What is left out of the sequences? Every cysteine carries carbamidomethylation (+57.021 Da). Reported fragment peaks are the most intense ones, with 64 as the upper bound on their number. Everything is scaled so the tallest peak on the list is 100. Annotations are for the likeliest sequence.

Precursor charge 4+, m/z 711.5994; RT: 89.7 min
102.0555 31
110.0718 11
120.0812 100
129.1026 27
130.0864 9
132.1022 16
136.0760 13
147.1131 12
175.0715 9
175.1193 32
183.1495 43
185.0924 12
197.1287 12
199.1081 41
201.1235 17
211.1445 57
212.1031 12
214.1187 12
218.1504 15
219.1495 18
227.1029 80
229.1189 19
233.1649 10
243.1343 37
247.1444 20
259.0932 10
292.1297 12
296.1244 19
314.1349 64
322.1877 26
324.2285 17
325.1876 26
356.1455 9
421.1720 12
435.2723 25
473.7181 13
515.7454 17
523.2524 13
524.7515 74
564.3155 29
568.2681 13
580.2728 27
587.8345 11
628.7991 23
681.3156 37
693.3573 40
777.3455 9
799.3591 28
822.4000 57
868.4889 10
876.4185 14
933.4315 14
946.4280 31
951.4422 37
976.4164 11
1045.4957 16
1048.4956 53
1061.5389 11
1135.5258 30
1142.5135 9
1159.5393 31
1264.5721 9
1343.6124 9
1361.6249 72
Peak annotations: 175.12 [y1+] | 322.19 [y2+] | 435.27 [y3+] | 564.32 [y4+] | 693.36 [y5+] | 822.40 [y6+] | 951.44 [y7+] | 1048.50 [y8+] | 524.75 [y8++] | 1135.53 [y9+] | 568.27 [y9++] | 1264.57 [y10+] | 1361.62 [y11+] | 681.32 [y11++] | 799.36 [b8+] | 946.43 [b9+] | 473.72 [b9++] | 1045.50 [b10+] | 523.25 [b10++] | 1159.54 [b11+] | 580.27 [b11++] | 628.80 [b12++] | 933.43 [y7-H2O+] | 515.75 [y8-H2O++] | 1343.61 [y11-H2O+] | 1142.51 [b11-NH3+] | 175.07 [a2+] | 183.15 [int(PL-CO)] | 185.09 [int(SP)] | 199.11 [int(PE-CO)] | 211.14 [int(PL)] | 212.10 [int(NP)] | 214.12 [int(VN)] | 219.15 [int(FV-CO)] | 227.10 [int(PE)] | 243.13 [int(EL)] | 247.14 [int(FV)] | 259.09 [int(EE)] | 296.12 [int(PES-H2O)] | 314.13 [int(PES)] | 324.23 [int(PLI)] | 325.19 [int(NPL)] | 356.15 [int(PEE)] | 102.06 [E immonium] | 120.08 [F immonium]
Possible peptides:
  DSENKGPAFVNPLIPESPEEEELFR: secure
Elemental formula: C126H191N31O44; Calculated mass: 2842.3661 Da; Precursor mass error: +0.8 ppm; Protein: Acyl-coenzyme A thioesterase 9, mitochondrial (ACOT9, Q9Y305); Precursor neutral mass: 2842.368 Da

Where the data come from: The origin of the sample is Homo sapiens. Sample conditions: material: kidney tissue; method: LC-MS/MS, Q Exactive HF. Digestion enzyme: trypsin. Fragmentation was carried out by HCD.